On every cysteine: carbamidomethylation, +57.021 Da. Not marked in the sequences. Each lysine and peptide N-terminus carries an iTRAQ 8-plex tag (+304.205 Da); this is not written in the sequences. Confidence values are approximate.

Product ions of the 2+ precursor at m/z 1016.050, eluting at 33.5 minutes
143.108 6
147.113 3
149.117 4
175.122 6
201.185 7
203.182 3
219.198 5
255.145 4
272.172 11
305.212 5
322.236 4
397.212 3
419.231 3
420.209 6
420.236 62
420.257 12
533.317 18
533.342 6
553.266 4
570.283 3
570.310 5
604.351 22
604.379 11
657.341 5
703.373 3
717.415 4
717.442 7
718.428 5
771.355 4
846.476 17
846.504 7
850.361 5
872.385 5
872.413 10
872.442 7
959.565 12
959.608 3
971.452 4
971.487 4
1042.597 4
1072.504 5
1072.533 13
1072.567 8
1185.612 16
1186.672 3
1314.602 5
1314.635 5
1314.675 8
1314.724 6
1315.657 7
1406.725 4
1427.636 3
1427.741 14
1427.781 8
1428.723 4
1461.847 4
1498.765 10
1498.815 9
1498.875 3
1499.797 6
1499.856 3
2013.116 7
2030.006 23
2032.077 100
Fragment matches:
mz,ion
175.122,y1+
255.145,y2-NH3+
272.172,y2+
305.212,cleaved tag
420.236,b1+
533.317,b2+
553.266,y5-NH3+
570.310,y5+
604.351,b3+
657.341,y6+
717.442,b4+
771.355,y7+
846.476,b5+
872.413,y8+
959.565,b6+
971.487,y9+
1042.597,b7-H2O+
1072.533,y10+
1185.612,y11+
1314.675,y12+
1427.741,y13+
1498.765,y14+
Hits:
1) DIALEITVTNSPSNPR: 0.99
Theoretical neutral mass: 2030.0951 Da; Matched intensity: 44%; Bond coverage: 13 of 15; Neutral mass: 2030.085 Da; Order not shown by the fragments: P12-N14

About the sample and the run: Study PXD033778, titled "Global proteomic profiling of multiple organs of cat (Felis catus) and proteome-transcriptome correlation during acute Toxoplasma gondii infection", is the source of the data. Sample source (organism): Felis catus. Sample conditions: time: 7 days post-infection. Digestion of the proteins employed trypsin. MS used: TripleTOF 5600.